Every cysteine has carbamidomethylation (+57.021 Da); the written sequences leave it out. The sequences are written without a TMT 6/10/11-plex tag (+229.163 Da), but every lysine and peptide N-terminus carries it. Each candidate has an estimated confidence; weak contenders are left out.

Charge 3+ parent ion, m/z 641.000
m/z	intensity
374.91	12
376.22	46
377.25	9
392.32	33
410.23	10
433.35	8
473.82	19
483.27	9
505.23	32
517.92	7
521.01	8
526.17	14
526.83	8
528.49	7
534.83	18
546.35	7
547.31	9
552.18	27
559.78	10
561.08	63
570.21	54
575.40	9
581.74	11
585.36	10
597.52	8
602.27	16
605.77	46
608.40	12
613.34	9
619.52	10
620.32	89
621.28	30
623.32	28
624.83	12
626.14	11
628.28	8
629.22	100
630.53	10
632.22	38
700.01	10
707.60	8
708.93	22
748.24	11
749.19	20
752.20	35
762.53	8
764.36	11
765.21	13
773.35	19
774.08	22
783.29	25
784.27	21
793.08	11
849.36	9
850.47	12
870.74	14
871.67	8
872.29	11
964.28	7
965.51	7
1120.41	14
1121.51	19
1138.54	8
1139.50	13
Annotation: 376.22 [y1] | 377.25 [y1 M+1] | 392.32 [y4²⁺] | 473.82 [b6-H2O²⁺] | 505.23 [y2] | 526.17 [b7²⁺] | 570.21 [b8²⁺] | 585.36 [b3] | 602.27 [y3-H2O] | 620.32 [y3] | 621.28 [y3 M+1] | 708.93 [b10²⁺] | 764.36 [b11-H2O²⁺] | 773.35 [b11²⁺] | 783.29 [y4] | 849.36 [b5] | 1138.54 [b8]
Hits:
1) LLEYTDSSYDEK (0.99)
PTMs: only the fixed ones; Monoisotopic mass: 1919.9770 Da; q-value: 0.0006; From protein: Glutathione S-transferase Mu 1 (Gstm1, P10649); Protein positions: 20-31; Organism: Mus musculus; Cleavage: one end was not made by the enzyme

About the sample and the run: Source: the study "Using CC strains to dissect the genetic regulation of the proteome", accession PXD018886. Organism of origin: Mus musculus. The sample: material: liver; strain: Collaborative Cross inbred strains (mixed); mixed: 10 Collaborative Cross mice of both sexes plus pooled reference channel. Proteins were proteolysed with trypsin. Instrument: Orbitrap Fusion Lumos, CID. Expect fragment mass errors of up to 0.5 m/z.